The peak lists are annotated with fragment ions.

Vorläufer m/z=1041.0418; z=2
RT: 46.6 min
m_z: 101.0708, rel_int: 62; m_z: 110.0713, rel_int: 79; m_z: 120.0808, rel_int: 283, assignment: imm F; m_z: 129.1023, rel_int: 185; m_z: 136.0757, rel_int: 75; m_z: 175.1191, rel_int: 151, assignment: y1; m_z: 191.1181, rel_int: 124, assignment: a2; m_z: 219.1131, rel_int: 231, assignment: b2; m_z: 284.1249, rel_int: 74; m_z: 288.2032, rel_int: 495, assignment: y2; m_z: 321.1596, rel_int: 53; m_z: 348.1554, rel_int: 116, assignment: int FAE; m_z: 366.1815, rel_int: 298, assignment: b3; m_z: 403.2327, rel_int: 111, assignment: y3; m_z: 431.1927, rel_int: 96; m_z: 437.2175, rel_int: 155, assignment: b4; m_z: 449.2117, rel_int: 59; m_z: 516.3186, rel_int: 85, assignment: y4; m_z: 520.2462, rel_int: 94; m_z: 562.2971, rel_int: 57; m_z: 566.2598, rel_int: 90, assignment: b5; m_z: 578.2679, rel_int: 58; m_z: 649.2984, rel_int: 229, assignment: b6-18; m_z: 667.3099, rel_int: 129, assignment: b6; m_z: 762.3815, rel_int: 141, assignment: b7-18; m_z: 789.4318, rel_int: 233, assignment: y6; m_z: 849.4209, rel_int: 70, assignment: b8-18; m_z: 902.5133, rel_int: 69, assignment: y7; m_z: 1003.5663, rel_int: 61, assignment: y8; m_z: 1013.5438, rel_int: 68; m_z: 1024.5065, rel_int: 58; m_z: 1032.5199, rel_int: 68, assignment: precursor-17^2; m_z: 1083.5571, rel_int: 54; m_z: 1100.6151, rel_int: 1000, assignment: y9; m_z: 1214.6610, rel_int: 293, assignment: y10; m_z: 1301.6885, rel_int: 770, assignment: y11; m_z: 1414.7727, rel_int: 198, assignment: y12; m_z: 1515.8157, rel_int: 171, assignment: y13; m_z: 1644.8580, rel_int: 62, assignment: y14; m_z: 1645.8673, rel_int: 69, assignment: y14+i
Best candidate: AFFAETISNPTLC[Propionamide]VLDIR (75%)

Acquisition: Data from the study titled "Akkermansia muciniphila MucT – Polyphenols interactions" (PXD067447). Organism(s): Akkermansia muciniphila ATCC BAA-835. Recorded for this sample: strain: MucT (ATCC BAA-835); material: cells; medium: basal medium; treatment: vehicle control; time: 12 h. Digested with trypsin. Spectra were recorded on Orbitrap Exploris 480 using HCD fragmentation.